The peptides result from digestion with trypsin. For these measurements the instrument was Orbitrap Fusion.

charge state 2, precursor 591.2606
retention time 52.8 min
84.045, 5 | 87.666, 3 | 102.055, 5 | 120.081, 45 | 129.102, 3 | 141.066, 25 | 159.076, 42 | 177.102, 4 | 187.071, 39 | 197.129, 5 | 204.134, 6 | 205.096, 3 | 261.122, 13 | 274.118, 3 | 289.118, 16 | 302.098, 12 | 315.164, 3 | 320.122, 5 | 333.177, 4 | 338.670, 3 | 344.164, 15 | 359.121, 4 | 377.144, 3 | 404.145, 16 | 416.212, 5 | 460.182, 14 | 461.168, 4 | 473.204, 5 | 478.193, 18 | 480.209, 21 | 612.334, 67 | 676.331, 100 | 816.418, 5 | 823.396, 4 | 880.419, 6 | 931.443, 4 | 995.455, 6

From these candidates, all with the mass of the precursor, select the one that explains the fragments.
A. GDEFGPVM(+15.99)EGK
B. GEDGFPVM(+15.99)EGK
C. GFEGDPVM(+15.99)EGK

B, which is GEDGFPVM(+15.99)EGK. Matched b and y ions by option: 7 for A, 11 for B and 6 for C.

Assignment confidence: 99%
Explained peaks:
m/z 84.045: immonium E-H2O
m/z 102.055: immonium E
m/z 120.081: immonium F
m/z 129.102: y1-H2O
m/z 159.076: a2
m/z 177.102: GF-CO internal
m/z 187.071: b2
m/z 197.129: PV internal
m/z 204.134: y2
m/z 205.096: GF internal
m/z 302.098: b3
m/z 315.164: y3-H2O
m/z 320.122: DGF internal
m/z 333.177: y3
m/z 338.670: y6²⁺
m/z 344.164: PVM(+15.99) internal
m/z 359.121: b4
m/z 416.212: y4-CH4SO
m/z 473.204: PVM(+15.99)E internal
m/z 480.209: y4
m/z 612.334: y6-CH4SO
m/z 676.331: y6
m/z 823.396: y7
m/z 880.419: y8
m/z 995.455: y9